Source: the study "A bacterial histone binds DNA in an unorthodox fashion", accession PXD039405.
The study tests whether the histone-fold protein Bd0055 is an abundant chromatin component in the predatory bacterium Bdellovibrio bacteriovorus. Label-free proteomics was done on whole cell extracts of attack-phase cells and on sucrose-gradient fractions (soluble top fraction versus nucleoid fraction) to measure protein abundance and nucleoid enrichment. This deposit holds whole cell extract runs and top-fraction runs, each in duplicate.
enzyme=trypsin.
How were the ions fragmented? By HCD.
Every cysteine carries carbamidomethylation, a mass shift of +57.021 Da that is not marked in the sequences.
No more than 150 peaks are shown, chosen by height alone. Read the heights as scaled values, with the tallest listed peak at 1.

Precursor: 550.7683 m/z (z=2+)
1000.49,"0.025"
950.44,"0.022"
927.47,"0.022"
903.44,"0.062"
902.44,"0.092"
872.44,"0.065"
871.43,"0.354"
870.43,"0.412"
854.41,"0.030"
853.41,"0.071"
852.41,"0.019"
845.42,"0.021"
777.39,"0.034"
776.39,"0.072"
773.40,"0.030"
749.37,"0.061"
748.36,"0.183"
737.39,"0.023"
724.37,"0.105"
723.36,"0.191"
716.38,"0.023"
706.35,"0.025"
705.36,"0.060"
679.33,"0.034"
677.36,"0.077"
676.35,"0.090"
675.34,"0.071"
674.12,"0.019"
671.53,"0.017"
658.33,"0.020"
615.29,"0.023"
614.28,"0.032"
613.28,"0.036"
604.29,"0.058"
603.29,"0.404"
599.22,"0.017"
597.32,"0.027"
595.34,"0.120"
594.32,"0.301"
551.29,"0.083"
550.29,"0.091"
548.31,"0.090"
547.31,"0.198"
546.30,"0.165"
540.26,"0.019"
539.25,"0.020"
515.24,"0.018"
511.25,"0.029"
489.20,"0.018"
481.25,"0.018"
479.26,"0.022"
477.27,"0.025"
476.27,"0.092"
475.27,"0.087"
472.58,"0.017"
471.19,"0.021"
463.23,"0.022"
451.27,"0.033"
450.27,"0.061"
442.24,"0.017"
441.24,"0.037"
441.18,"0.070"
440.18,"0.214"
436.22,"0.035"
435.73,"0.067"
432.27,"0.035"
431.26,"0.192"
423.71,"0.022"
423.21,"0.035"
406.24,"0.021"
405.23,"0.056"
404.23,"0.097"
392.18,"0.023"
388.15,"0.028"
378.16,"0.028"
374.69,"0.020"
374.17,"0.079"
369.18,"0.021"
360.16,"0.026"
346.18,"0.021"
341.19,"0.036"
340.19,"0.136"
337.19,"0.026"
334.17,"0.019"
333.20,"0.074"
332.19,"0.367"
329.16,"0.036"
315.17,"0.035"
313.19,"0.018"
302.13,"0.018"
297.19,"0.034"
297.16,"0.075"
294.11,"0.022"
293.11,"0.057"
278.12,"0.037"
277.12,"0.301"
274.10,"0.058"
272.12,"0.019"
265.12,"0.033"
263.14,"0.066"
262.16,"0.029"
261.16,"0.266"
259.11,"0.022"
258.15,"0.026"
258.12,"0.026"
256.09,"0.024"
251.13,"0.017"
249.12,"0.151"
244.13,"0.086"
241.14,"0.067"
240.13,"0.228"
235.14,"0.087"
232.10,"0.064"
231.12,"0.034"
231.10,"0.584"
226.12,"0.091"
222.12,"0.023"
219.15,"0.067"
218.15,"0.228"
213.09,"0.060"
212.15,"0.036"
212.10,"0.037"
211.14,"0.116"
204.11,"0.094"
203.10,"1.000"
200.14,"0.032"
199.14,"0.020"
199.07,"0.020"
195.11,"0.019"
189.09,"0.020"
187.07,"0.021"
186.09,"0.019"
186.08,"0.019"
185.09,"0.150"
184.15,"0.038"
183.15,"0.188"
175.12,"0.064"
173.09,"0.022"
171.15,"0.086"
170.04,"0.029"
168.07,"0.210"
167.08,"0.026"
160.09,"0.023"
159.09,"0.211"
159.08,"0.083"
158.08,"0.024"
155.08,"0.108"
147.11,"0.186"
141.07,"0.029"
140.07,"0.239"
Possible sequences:
  TEFEYVANK 99%
Modifications: none
Theoretical neutral mass: 1099.5186 Da
Organism: Bdellovibrio bacteriovorus
Observed mass: 1099.522 Da
Order not fixed by the main ion series: T1-E2
Peak annotations: 147.11 y1 | 261.16 y2 | 332.19 y3 | 431.26 y4 | 594.32 y5 | 723.36 y6 | 870.43 y7 | 231.10 b2 | 378.16 b3 | 244.13 y2-NH3 | 315.17 y3-NH3 | 705.36 y6-H2O | 852.41 y7-H2O | 853.41 y7-NH3 | 213.09 b2-H2O | 360.16 b3-H2O | 489.20 b4-H2O | 203.10 a2 | 334.17 internal-YVA | 374.17 internal-EYV-H2O | 392.18 internal-EYV | 440.18 internal-FEY | 539.25 internal-FEYV | 204.11 a2 13C | 232.10 b2 13C | 262.16 y2 13C | 333.20 y3 13C | 432.27 y4 13C | 441.18 internal-FEY 13C | 724.37 y6 13C | 854.41 y7-NH3 13C | 871.43 y7 13C | 872.44 y7 13C2
Probably co-isolated: EKPLETGDTEAAWAK/3 at m/z 549.27, with 218.15 y2 | 404.23 y3 | 475.27 y4 | 546.30 y5 | 597.32 b5 | 675.34 y6 | 776.39 y7